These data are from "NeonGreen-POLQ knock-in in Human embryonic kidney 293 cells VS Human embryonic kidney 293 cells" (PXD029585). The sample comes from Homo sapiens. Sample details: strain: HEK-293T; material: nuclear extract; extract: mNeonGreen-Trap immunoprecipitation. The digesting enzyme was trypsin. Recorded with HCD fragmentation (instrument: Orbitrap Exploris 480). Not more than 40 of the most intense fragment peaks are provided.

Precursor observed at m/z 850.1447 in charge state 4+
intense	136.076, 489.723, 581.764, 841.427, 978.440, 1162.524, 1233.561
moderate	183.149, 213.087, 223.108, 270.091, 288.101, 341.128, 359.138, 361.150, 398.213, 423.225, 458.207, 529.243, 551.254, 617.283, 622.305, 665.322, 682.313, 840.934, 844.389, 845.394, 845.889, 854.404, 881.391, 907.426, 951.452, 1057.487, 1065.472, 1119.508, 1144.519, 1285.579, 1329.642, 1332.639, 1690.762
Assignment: YSQPATSTHSPQPDPLPCSAVAPSPGSDSHHGGK
Chance of being right: 0.90
Modifications: none; Formula: C144H217N43O51S; Calculated mass: 3396.5429 Da; Precursor mass error: +2.0 ppm; Cleavages seen: 10 of 33; Taxon: Homo sapiens; Observed mass: 3396.550 Da; Order not shown by the fragments: Y1-Q12, P13-L16, P17-A20, G26-D28, S29-H30, H31-K34
Interpreted peaks:
1162.524: y12
136.076: Y immonium
978.440: y10
489.723: y10++
1233.561: y13
581.764: y12++
361.150: b3-H2O
845.889: y18++
359.138: internal PCSA
617.283: y13++
529.243: b5-H2O
458.207: b4-H2O
1065.472: y11
1690.762: y18
288.101: internal PCS
398.213: y4
854.404: b16++
1144.519: y12-H2O
1285.579: b12
622.305: y6
1332.639: y14
223.108: a2
845.394: b16-H2O++
270.091: internal PCS-H2O
213.087: internal PD
423.225: internal PDPL
881.391: y9